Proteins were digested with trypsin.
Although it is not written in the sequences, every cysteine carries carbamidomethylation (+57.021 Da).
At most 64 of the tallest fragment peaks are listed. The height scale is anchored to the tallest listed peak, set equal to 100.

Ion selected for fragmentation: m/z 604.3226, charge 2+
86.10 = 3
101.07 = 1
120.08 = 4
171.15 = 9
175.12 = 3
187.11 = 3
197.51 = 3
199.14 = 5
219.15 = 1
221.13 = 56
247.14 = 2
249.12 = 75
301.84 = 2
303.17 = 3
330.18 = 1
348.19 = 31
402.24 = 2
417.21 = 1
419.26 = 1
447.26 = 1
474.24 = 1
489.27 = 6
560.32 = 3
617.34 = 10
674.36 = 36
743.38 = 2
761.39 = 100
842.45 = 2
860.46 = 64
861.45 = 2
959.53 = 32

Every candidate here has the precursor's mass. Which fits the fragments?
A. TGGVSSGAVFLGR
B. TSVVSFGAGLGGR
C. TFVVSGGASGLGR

TFVVSGGASGLGR, labeled C. For the b and y ions, the match counts are 1 for A, 2 for B and 12 for C.

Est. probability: 99%
Peak labels: immonium L/I (86.10), immonium F (120.08), VV-CO internal (171.15), y1 (175.12), VS internal (187.11), VV internal (199.14), FV-CO internal (219.15), a2 (221.13), FV internal (247.14), b2 (249.12), b3-H2O (330.18), b3 (348.19), y4 (402.24), a4 (419.26), b4 (447.26), y5 (489.27), y6 (560.32), y7 (617.34), y8 (674.36), y9-H2O (743.38), y9 (761.39), y10-H2O (842.45), y10 (860.46), y11 (959.53)